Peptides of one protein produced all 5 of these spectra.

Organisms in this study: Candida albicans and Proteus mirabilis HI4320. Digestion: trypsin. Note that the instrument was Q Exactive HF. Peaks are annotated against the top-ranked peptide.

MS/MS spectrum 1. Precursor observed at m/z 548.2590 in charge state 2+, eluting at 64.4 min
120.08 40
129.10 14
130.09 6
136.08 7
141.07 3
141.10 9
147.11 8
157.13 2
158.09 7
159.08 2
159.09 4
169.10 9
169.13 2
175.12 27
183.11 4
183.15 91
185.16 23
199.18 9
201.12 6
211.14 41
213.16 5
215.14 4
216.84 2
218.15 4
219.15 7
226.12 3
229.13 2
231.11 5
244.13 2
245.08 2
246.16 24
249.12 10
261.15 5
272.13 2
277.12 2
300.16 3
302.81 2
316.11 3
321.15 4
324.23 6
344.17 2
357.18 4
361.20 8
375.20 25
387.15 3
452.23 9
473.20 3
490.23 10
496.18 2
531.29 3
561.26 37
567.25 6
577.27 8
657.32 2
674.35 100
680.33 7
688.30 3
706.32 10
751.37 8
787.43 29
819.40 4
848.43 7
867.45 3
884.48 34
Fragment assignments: [(120.08, "Imm-F"), (175.12, "y1"), (249.12, "a2"), (706.32, "y5"), (361.20, "y2"), (577.27, "y4"), (158.09, "y1-NH3"), (819.40, "y6"), (159.09, "Imm-W"), (688.30, "y5-H2O"), (277.12, "b2"), (344.17, "y2-NH3")]
Candidate peptides: {"EFIESEWR": "firm, 99%"}
Looks chimeric with: LVPIIADEAR, 2+, precursor 548.82. Ions: b2 213.16, y2 246.16, y3 375.20, y4 490.23, y5 561.26, y6 674.35, y7 787.43, y8 884.48

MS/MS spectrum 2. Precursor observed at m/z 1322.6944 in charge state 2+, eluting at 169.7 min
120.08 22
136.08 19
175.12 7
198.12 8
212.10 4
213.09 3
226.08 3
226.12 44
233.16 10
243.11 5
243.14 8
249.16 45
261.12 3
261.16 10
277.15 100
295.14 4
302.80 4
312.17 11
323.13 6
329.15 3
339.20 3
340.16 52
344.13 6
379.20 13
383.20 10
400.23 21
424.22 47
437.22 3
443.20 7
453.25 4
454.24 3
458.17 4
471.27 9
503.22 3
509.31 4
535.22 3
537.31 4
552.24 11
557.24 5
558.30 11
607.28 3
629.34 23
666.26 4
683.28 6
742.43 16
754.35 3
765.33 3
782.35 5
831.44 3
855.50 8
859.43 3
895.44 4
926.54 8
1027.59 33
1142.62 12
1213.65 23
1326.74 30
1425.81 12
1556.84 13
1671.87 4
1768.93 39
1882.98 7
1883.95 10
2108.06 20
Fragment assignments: [(277.15, "b2"), (340.16, "int PQN"), (424.22, "b3"), (249.16, "a2"), (226.12, "int PQ"), (1768.93, "y17"), (1027.59, "y10"), (1326.74, "y13"), (1213.65, "y12"), (629.34, "y6"), (120.08, "Imm-F"), (400.23, "y3"), (2108.06, "y20"), (136.08, "Imm-Y"), (742.43, "y7"), (1556.84, "y15"), (1425.81, "y14"), (1142.62, "y11"), (552.24, "int PQNPD"), (558.30, "y5"), (383.20, "y3-NH3"), (261.16, "int LF"), (233.16, "int LF-CO"), (471.27, "y4"), (926.54, "y9"), (198.12, "int PQ-CO"), (855.50, "y8"), (443.20, "int PDMV"), (175.12, "y1"), (1882.98, "y18"), (683.28, "int PQNPDM"), (344.13, "int PDM"), (453.25, "int LPQN"), (458.17, "int NPDM"), (509.31, "a4"), (1671.87, "y16"), (537.31, "b4"), (212.10, "int NP"), (454.24, "y4-NH3"), (213.09, "int PD"), (339.20, "int LPQ"), (859.43, "b7-NH3"), (437.22, "int PQNP")]
Candidate peptides: {"YLFLPQNPDMVIADTAIIASAPQR": "firm, 99%"}

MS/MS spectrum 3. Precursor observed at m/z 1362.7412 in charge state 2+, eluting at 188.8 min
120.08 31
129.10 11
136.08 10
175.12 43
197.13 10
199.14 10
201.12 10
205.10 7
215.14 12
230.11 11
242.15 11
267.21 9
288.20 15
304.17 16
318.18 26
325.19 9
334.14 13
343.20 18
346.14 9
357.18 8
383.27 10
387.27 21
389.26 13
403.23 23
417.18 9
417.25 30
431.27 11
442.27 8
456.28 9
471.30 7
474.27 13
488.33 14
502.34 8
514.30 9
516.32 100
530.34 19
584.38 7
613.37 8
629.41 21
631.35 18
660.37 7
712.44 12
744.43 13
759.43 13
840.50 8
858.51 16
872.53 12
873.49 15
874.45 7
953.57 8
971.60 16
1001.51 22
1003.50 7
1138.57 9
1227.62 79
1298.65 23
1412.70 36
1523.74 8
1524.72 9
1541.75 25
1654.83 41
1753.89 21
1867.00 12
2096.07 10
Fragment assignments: [(516.32, "b5"), (1227.62, "y10"), (175.12, "y1"), (1654.83, "y14"), (1412.70, "y12"), (120.08, "Imm-F"), (417.25, "int VFGL"), (318.18, "int FGL"), (1541.75, "y13"), (403.23, "b4"), (1298.65, "y11"), (387.27, "y3"), (629.41, "b6"), (1753.89, "y15"), (631.35, "y5"), (343.20, "int LTQ"), (304.17, "int VFG"), (858.51, "b8"), (971.60, "b9"), (288.20, "y2"), (744.43, "y6"), (712.44, "b7-H2O"), (1867.00, "y16"), (215.14, "int LT"), (242.15, "int QL"), (431.27, "int FGLL"), (230.11, "int TQ"), (199.14, "b2"), (197.13, "int LT-H2O"), (2096.07, "y18"), (325.19, "int LTQ-H2O"), (1524.72, "y13-NH3"), (456.28, "int LLTQ"), (1523.74, "y13-H2O"), (442.27, "int TQLV"), (357.18, "int LEN"), (953.57, "b9-H2O"), (840.50, "b8-H2O"), (205.10, "int FG")]
Candidate peptides: {"VVFGLLTQLVLENAPQEEIDEVIR": "firm, 99%"}

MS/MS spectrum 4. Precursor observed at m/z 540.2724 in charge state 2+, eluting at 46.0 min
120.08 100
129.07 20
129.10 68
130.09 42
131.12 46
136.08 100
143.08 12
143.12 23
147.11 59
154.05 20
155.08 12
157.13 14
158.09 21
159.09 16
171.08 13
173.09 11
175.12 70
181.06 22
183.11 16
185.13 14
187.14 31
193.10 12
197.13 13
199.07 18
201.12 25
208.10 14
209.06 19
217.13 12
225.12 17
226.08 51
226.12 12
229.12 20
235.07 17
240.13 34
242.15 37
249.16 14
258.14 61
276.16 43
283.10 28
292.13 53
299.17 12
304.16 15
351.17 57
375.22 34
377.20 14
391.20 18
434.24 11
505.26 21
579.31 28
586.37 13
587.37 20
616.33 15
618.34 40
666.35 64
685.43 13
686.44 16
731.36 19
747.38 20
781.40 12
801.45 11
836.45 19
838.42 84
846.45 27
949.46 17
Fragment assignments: [(120.08, "Imm-F"), (129.10, "y1-H2O"), (666.35, "y6"), (258.14, "y2-H2O"), (147.11, "y1"), (292.13, "int SGF"), (226.08, "b2-H2O"), (276.16, "y2"), (130.09, "y1-NH3"), (375.22, "y3"), (579.31, "y5"), (283.10, "b3-H2O"), (836.45, "y8"), (391.20, "int SGFV"), (304.16, "int GFV")]
Candidate peptides: {"ENGLSGFVEK": "firm, 99%"}
Looks chimeric with: LQGYIQAMR, 2+, precursor 540.29. Ions: y1 175.12, b2 242.15, b3 299.17, y3 377.20, y4 505.26, y5 618.34, y6 781.40, y7 838.42

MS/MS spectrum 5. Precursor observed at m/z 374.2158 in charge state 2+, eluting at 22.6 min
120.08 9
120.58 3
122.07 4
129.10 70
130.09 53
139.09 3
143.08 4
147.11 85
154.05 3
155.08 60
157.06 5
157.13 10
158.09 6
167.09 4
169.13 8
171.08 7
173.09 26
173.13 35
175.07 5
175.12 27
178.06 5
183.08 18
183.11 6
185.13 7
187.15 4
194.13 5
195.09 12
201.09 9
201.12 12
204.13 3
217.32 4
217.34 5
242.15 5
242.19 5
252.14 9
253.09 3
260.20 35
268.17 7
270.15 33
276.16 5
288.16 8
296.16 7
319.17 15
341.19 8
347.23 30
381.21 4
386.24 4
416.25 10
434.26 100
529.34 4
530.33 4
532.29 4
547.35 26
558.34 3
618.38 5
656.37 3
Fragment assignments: [(434.26, "y4"), (147.11, "y1"), (129.10, "y1-H2O"), (130.09, "y1-NH3"), (260.20, "y2"), (173.13, "int LS-CO"), (270.15, "int LSS-H2O"), (347.23, "y3"), (547.35, "y5"), (173.09, "a2"), (183.08, "b2-H2O"), (201.12, "int LS"), (157.13, "int AL-CO"), (416.25, "y4-H2O"), (201.09, "b2"), (288.16, "int LSS"), (296.16, "b3-H2O"), (185.13, "int AL"), (183.11, "int LS-H2O"), (618.38, "y6"), (157.06, "int SS-H2O"), (175.07, "int SS"), (242.19, "y2-H2O"), (529.34, "y5-H2O")]
Candidate peptides: {"EALSSIK": "firm, 98%"}

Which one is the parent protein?
Glycerol dehydrogenase (PMI2766, B4EYT0, Proteus mirabilis).

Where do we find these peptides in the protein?
EALSSIK (51-57), ENGLSGFVEK (58-67), YLFLPQNPDMVIADTAIIASAPQR (144-167), VVFGLLTQLVLENAPQEEIDEVIR (279-302), EFIESEWR (320-327).

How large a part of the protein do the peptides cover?
20% of the sequence (73 out of 367 residues).